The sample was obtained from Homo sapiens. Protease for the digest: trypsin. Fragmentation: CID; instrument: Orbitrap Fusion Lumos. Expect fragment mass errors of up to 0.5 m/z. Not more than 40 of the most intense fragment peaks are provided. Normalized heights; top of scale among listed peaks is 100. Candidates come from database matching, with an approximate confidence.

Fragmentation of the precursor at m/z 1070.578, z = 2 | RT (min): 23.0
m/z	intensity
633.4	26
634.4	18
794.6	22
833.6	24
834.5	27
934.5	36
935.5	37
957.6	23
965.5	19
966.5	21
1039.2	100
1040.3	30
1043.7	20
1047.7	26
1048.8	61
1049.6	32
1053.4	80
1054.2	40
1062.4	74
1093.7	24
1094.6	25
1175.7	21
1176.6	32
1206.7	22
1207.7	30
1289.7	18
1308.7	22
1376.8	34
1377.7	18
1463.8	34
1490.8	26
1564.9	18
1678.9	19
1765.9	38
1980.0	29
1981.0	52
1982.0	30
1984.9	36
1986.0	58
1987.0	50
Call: [TMTpro]-ASNTSSLQITSIANATTR
Probability correct: 90%
Alternatives: n/a
Calculated monoisotopic mass: 2139.1456 Da; Explained intensity: 24%; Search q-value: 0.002; Source protein: Hydroxyacyl-coenzyme A dehydrogenase, mitochondrial (HADH, Q16836); Position in protein: 145-162; Residues whose order the peaks leave open: A1-L7, S11-I12, A13-R18
Interpreted peaks:
mz,ion
633.4,y6
833.6,y8
834.5,b6-H2O
934.5,y9
965.5,b7
1047.7,y10
1093.7,b8
1175.7,y11
1206.7,b9
1289.7,b10-H2O
1376.8,b11-H2O
1377.7,b11-H2O M+1
1490.8,b12-NH3